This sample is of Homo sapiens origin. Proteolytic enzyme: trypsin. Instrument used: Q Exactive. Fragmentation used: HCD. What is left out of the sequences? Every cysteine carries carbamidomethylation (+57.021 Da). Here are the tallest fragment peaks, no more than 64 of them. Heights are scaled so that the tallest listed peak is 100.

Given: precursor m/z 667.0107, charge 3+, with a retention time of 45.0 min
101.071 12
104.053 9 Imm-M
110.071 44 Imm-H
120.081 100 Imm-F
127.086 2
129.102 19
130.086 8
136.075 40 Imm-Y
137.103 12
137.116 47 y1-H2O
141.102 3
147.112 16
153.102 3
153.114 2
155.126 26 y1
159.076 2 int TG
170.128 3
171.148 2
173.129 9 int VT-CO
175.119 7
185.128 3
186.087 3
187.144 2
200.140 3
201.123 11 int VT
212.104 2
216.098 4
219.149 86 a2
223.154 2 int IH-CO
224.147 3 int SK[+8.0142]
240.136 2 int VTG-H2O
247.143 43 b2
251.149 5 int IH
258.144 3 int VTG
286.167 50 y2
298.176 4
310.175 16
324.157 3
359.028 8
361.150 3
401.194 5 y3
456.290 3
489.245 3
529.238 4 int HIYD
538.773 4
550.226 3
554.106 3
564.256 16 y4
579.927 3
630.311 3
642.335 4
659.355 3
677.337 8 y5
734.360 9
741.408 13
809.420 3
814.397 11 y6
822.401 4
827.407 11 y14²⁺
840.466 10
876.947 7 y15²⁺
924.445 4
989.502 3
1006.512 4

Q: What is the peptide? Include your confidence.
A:
1) FVVTGSK[+8.0142]DETIHIYDMK[+8.0142] (prob. 99%)

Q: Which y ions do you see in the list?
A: y1, y2, y3, y4, y5, y6, y14 and y15.